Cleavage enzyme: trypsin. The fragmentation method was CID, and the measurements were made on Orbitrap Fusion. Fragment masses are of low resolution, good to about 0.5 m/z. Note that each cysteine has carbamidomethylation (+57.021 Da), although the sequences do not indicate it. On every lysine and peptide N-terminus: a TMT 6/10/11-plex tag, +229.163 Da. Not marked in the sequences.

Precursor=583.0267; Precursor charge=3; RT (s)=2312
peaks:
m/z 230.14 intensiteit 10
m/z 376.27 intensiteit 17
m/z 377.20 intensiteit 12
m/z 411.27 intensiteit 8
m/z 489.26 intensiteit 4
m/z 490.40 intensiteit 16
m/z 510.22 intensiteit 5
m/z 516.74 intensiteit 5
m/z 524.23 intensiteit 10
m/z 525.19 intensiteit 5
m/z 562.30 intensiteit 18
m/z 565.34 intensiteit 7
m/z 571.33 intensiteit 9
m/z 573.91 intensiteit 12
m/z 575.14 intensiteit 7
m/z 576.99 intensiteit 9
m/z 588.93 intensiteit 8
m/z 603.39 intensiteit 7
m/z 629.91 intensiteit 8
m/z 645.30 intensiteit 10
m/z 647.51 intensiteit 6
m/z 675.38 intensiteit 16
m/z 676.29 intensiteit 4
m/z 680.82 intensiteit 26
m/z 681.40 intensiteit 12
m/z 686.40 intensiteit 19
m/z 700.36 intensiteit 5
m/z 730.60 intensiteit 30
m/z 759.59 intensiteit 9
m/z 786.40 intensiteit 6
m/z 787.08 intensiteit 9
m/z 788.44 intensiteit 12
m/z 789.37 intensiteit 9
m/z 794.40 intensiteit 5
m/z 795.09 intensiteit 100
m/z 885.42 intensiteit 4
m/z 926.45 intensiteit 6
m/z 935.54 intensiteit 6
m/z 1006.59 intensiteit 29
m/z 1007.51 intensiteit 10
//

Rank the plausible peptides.
FKSPEEIAVLR
Confidence: high
Alternatives: -

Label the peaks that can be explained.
[(411.27, "b3++"), (524.23, "b5++"), (571.33, "y5"), (576.99, "p-H2O+++"), (588.93, "b6++"), (645.30, "b7++"), (680.82, "b8++"), (686.40, "y10++"), (700.36, "y6"), (730.60, "b9++"), (787.08, "b10++"), (926.45, "y8")]

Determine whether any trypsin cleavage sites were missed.
The chain stayed uncut after K2, which makes 1.

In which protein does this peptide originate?
Xaa-Pro aminopeptidase (pepP, P15034), residues 176 to 186.